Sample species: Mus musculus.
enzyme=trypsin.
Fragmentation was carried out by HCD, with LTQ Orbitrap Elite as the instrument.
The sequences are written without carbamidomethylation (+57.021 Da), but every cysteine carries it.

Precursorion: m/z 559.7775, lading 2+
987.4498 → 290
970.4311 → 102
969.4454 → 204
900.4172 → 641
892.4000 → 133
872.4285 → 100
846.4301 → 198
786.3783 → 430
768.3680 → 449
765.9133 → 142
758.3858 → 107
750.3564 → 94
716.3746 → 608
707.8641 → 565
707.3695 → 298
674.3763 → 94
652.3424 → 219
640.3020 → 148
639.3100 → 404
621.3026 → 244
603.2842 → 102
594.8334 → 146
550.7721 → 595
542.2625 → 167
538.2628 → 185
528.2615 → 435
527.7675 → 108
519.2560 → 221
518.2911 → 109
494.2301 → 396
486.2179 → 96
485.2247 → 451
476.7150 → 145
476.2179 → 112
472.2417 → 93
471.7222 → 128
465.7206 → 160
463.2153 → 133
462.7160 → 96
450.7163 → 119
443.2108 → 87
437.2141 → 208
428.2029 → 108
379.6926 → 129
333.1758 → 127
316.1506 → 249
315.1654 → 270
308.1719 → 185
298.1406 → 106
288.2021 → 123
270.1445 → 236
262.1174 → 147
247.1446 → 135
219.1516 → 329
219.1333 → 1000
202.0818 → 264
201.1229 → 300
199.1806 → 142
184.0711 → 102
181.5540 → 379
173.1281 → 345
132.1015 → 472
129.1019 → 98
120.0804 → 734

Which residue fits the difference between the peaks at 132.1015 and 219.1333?
The gap comes to 87.0318. The residue that fits is serine (S), residue mass 87.0320.

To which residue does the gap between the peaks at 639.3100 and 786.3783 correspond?
The distance between the peaks is 147.0683, which fits the residue mass of phenylalanine (F), 147.0684.

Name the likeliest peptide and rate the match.
GIHETTFNSI
Posterior probability: 0.99
Other possibilities: none in contention

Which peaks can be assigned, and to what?
120.0804  Imm-F
132.1015  y1
184.0711  int. NS-H2O
201.1229  y2-H2O
202.0818  int. NS
219.1333  y2
262.1174  int. FN
308.1719  b3
315.1654  y3-H2O
316.1506  y3-NH3
333.1758  y3
437.2141  b4
450.7163  b8²⁺
463.2153  y4-NH3
465.7206  y8-H2O²⁺
485.2247  b9-H2O²⁺
494.2301  b9²⁺
538.2628  b5
550.7721  p-H2O²⁺
621.3026  b6-H2O
639.3100  b6
758.3858  a7
768.3680  b7-H2O
786.3783  b7
872.4285  a8
900.4172  b8
969.4454  b9-H2O
970.4311  b9-NH3
987.4498  b9

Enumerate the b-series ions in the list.
b3, b4, b5, b6, b7, b8 and b9.

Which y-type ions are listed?
y1, y2 and y3.

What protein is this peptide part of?
Actin, cytoplasmic 2 (Actg1, P63260), residues 273 to 282; the same sequence is also encoded elsewhere (other genes: 2).

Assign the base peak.
The peak at m/z 219.1333 belongs to y2, i.e. the last 2 residues (SI), charge 1+.